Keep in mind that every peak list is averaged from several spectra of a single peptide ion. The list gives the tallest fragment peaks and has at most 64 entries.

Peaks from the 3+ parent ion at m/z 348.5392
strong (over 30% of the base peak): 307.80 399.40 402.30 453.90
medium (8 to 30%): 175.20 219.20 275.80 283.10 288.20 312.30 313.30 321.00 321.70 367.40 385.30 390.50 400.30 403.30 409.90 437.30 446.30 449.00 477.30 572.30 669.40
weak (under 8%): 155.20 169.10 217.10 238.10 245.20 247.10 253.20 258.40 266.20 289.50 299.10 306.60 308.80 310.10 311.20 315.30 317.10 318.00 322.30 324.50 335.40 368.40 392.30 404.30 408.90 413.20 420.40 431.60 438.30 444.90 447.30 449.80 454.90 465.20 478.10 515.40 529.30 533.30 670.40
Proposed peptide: M[+15.9949]VKPGINLR
Chance of being right: 0.99
Calculated monoisotopic mass: 1042.5957 Da
Share of listed intensity explained: 39%
Bonds covered: 8 of 8
Protein: Methionine aminopeptidase (map, P0AE18)
Species: Escherichia coli
Peak assignments: 175.20 -> y_1, 219.20 -> a_2, 247.10 -> b_2, 288.20 -> y_2, 321.70 -> b_6^2, 399.40 -> y_7^2, 402.30 -> y_3, 403.30 -> y_3 13C, 449.00 -> y_8^2, 515.40 -> y_4, 529.30 -> b_5, 572.30 -> y_5, 669.40 -> y_6, 670.40 -> y_6 13C

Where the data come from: Source species: Escherichia coli. Spectra were acquired by CID fragmentation. Fragment m/z values are accurate only to about 0.5.